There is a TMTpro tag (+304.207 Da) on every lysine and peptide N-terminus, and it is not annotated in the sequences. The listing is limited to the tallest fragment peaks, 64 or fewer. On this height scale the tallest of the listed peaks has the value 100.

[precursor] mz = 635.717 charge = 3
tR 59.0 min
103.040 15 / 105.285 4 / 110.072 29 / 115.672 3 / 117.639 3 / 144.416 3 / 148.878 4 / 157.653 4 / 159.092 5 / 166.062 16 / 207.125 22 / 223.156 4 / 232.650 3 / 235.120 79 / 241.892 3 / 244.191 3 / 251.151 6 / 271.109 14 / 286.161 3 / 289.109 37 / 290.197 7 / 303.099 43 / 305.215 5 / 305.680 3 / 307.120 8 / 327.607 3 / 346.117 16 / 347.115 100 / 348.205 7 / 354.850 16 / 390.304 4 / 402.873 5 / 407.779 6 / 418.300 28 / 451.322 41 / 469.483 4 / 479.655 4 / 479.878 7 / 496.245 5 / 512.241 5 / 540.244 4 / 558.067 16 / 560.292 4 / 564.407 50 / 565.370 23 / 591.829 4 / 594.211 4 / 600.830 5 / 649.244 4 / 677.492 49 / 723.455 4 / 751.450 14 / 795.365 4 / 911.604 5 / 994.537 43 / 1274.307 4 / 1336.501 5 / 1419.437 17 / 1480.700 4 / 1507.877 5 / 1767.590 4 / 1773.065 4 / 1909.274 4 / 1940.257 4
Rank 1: LFWAGDPHLIK (99%)
Modified residues: only the fixed ones | Chemical formula: C80[13C]14H143N17[15N]4O20 | Calculated mass: 1904.1169 Da | Share of listed intensity explained: 36% | Bond coverage: 8 of 10 | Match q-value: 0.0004 | Protein: Neuroblastoma amplified sequence (Nbas, E9Q411) | Organism: Mus musculus
Annotation:
103.040 15 <?> / 105.285 4 <?> / 110.072 29 <imm H> / 115.672 3 <?> / 117.639 3 <?> / 144.416 3 <?> / 148.878 4 <?> / 157.653 4 <?> / 159.092 5 <imm W> / 166.062 16 <?> / 207.125 22 <?> / 223.156 4 <?> / 232.650 3 <?> / 235.120 79 <?> / 241.892 3 <?> / 244.191 3 <?> / 251.151 6 <?> / 271.109 14 <?> / 286.161 3 <?> / 289.109 37 <?> / 290.197 7 <?> / 303.099 43 <?> / 305.215 5 <tag ion> / 305.680 3 <?> / 307.120 8 <?> / 327.607 3 <?> / 346.117 16 <?> / 347.115 100 <?> / 348.205 7 <internal PHL> / 354.850 16 <?> / 390.304 4 <a_1+> / 402.873 5 <?> / 407.779 6 <y_4++> / 418.300 28 <b_1+> / 451.322 41 <y_1+> / 469.483 4 <?> / 479.655 4 <?> / 479.878 7 <?> / 496.245 5 <?> / 512.241 5 <?> / 540.244 4 <?> / 558.067 16 <?> / 560.292 4 <?> / 564.407 50 <y_2+> / 565.370 23 <b_2+> / 591.829 4 <?> / 594.211 4 <?> / 600.830 5 <?> / 649.244 4 <?> / 677.492 49 <y_3+> / 723.455 4 <a_3+> / 751.450 14 <b_3+> / 795.365 4 <?> / 911.604 5 <y_5+> / 994.537 43 <b_6+> / 1274.307 4 <?> / 1336.501 5 <?> / 1419.437 17 <?> / 1480.700 4 <?> / 1507.877 5 <?> / 1767.590 4 <?> / 1773.065 4 <?> / 1909.274 4 <?> / 1940.257 4 <?>

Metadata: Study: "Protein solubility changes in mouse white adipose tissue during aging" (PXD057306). Taxon: Mus musculus. The study examines how protein solubility (the insoluble proteome) changes in mouse white adipose tissue with aging. Soluble and insoluble tissue fractions were labeled with 18-plex TMT, pooled into one mix, and analyzed as a series of basic pH reverse phase fractions. Sample details: run type: fraction series; material: white adipose tissue; fraction: basic pH reverse phase fraction 12. The digesting enzyme was trypsin. MS2 spectra: HCD, acquired on Q Exactive HF.